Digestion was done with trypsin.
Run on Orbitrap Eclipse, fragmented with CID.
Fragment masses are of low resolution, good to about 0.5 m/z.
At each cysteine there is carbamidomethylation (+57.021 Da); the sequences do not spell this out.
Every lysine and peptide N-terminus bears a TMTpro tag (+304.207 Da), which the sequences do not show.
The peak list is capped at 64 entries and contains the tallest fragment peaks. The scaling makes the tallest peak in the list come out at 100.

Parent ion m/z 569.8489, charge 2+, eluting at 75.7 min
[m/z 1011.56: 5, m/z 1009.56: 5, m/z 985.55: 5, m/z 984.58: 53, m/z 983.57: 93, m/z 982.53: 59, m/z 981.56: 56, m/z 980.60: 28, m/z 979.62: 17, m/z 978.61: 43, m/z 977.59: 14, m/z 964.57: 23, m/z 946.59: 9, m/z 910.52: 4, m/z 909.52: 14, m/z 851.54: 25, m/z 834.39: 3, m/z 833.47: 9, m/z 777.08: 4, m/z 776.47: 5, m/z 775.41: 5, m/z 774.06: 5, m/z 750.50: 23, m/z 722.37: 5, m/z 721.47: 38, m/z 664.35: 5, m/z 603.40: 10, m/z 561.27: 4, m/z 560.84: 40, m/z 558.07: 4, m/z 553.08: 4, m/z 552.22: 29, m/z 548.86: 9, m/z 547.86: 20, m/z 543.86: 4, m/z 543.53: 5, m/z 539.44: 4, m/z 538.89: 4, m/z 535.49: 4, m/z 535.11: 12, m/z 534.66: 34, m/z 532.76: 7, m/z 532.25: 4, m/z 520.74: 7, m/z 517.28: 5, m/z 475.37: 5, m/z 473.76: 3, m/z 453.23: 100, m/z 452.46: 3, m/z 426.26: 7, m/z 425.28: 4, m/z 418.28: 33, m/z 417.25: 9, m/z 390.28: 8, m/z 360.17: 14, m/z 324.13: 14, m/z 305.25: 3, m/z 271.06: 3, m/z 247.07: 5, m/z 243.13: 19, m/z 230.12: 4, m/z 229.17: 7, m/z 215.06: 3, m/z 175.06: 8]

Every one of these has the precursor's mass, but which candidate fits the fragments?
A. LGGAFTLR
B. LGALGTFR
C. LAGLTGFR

(A)

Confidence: 99%
Interpreted peaks:
  560.84 prec-H2O^2
  721.47 y7
  418.28 b1
  851.54 b6
  750.50 b5
  964.57 b7
  603.40 b4
  946.59 b7-H2O
  833.47 b6-H2O
  175.06 y1
  390.28 a1
  664.35 y6
  475.37 b2
  722.37 y7+i
  532.25 b3
  834.39 b6-H2O+i